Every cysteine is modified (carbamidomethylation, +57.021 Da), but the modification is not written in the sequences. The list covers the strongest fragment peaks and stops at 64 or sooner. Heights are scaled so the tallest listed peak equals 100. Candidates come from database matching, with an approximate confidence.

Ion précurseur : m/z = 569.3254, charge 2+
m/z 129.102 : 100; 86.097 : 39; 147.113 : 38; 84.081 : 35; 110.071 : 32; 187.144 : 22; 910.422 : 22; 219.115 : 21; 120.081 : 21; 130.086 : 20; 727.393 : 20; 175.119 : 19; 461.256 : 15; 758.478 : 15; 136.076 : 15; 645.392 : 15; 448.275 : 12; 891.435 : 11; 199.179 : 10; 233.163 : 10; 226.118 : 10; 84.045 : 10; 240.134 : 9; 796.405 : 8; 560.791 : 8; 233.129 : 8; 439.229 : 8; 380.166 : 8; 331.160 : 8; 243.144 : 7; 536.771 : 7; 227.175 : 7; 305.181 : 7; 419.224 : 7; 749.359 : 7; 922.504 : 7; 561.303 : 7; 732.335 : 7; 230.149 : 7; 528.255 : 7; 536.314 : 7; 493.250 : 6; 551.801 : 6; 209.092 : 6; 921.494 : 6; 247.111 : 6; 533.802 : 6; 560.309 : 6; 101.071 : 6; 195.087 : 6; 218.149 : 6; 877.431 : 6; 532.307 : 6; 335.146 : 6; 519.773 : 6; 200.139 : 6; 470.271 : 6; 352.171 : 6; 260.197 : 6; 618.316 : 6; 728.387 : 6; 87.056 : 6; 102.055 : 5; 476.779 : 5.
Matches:
1) ANGHLLLNSAK (0.90)
PTMs: none
Formula: C49H84N16O15
Theoretical neutral mass: 1136.6302 Da
Explained intensity: 47%
Backbone bonds with an ion: 10 of 10
Source protein: leucine--tRNA ligase (A0A7M7Q8K4)
Fragment assignments:
84.08 → Imm-K-NH3
86.10 → Imm-L/I
87.06 → Imm-N
110.07 → Imm-H
129.10 → y1-H2O
130.09 → y1-NH3
147.11 → y1
200.14 → y2-H2O
218.15 → y2
305.18 → y3
352.17 → a4
380.17 → b4
419.22 → y4
448.28 → y8 2+
476.78 → y9 2+
493.25 → b5
532.31 → y5
533.80 → y10 2+
645.39 → y6
758.48 → y7

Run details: This sample is of Nasonia vitripennis origin. Protease: trypsin. Instrument: Q Exactive HF.